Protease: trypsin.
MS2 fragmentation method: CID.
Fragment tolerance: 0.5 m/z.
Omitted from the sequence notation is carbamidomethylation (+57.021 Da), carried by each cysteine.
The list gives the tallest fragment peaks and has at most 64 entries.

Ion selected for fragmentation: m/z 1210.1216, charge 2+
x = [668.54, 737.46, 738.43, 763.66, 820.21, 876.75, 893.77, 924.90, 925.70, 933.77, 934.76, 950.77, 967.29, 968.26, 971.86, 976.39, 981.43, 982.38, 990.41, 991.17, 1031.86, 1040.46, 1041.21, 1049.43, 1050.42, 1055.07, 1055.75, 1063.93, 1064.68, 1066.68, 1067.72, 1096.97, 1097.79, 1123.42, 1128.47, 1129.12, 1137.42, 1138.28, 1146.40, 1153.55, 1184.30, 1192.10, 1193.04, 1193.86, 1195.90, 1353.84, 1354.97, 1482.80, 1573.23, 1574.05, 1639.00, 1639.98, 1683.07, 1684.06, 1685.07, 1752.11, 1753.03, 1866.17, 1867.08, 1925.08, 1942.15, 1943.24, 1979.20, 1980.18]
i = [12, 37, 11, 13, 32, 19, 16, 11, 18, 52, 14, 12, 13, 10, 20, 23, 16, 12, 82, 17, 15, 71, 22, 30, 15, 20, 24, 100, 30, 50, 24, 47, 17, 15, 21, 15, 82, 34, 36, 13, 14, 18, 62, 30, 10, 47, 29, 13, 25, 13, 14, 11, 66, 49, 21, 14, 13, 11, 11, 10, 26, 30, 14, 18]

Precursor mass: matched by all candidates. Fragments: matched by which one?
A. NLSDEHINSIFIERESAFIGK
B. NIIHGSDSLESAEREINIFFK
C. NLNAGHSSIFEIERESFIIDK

The answer is B, NIIHGSDSLESAEREINIFFK. b and y ions that find a matching peak: 4 for A, 22 for B and 7 for C.

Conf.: confident
Ions assigned: 668.54 y5+ | 737.46 b7+ | 738.43 b7+ isotope | 763.66 y6-H2O+ | 820.21 b15++ | 876.75 b16++ | 933.77 b17++ | 971.86 y17++ | 990.41 b18++ | 1040.46 y18++ | 1063.93 b19++ | 1066.68 y8+ or b10+ | 1096.97 y19++ | 1137.42 b20++ | 1153.55 b11+ or y20++ | 1195.90 y9+ | 1353.84 y11+ | 1354.97 y11+ isotope | 1482.80 y12+ | 1639.00 b15+ | 1639.98 b15+ isotope | 1683.07 y14+ | 1684.06 y14+ isotope | 1752.11 b16+ | 1753.03 b16+ isotope | 1866.17 b17+ | 1867.08 b17+ isotope | 1925.08 y17-NH3+ | 1942.15 y17+ | 1943.24 y17+ isotope | 1979.20 b18+ | 1980.18 b18+ isotope